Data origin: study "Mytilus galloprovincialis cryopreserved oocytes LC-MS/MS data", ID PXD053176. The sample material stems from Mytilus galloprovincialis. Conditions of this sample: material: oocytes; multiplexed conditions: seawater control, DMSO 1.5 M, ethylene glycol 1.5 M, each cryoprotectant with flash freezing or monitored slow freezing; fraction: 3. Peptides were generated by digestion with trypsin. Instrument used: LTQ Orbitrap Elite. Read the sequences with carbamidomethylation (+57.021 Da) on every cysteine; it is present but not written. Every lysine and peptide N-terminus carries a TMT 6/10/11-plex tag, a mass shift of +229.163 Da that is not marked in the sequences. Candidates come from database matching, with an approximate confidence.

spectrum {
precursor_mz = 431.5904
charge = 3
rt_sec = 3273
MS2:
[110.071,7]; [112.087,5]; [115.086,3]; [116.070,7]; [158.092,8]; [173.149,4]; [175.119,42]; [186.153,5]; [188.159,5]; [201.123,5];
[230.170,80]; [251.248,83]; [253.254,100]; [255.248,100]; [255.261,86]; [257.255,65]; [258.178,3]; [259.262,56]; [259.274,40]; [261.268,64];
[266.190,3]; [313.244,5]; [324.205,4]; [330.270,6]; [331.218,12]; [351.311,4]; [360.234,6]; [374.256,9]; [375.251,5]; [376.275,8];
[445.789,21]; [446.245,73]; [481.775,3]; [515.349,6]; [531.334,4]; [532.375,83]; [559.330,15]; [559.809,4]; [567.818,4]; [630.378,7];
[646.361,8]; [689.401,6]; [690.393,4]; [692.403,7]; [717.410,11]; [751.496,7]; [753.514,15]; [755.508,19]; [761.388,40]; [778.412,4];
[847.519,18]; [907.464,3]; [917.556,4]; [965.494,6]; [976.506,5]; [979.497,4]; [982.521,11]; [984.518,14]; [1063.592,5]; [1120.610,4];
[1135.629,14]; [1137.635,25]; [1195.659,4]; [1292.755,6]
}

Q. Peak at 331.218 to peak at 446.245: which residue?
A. The gap comes to 115.027. The residue that fits is aspartate (D), residue mass 115.027.

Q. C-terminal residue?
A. That is arginine (R).

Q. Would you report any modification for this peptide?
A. No.

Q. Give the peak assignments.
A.
immonium R-NH3 112.087
y1-NH3 158.092
y1 175.119
tag ion 230.170
y2-NH3^2 258.178
y3^2 324.205
b1 331.218
b2 446.245
y6^2 481.775
y2-NH3 515.349
a3 531.334
y2 532.375
b3 559.330
y3-NH3 630.378
b4 646.361
y4-NH3 717.410
b5 761.388
y5 847.519
prec 1292.755

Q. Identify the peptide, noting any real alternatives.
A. TDLSDKR 98%

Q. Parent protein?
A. Ras-related protein Rab-6A (MGAL_10B019254, A0A8B6CTB8), residues 645 to 651 (not unique: other genes encoding it, 1).